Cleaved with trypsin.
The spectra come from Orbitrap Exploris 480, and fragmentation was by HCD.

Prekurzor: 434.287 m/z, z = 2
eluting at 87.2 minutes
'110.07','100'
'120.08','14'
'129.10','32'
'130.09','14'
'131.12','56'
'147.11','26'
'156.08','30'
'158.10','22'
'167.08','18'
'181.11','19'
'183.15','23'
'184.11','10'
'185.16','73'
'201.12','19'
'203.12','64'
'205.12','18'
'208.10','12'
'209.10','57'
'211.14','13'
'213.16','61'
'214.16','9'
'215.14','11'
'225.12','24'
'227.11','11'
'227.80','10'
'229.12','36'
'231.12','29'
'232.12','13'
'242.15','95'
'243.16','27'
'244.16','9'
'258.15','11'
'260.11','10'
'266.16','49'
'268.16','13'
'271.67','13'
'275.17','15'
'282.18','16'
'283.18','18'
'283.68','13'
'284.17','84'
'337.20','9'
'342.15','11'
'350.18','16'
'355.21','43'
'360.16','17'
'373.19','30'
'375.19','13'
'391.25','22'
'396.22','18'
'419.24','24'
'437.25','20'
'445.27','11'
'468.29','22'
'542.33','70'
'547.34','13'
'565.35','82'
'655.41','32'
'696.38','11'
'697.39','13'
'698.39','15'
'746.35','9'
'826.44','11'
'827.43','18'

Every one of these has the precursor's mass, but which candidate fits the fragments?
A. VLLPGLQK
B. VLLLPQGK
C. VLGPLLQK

VLLPGLQK (A).

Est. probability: 98%
Peak annotations: 129.10 is y1-H2O, 130.09 is y1-NH3, 147.11 is y1, 185.16 is a2, 213.16 is b2, 258.15 is y2-NH3, 271.67 is y5²⁺, 275.17 is y2, 445.27 is y4, 542.33 is y5, 655.41 is y6
Looks chimeric with: LQMVEMPLAHK/3 at m/z 432.90, with 242.15 is b2, 284.17 is y2, 355.21 is y3, 373.19 is b3, 468.29 is y4, 565.35 is y5, 696.38 is y6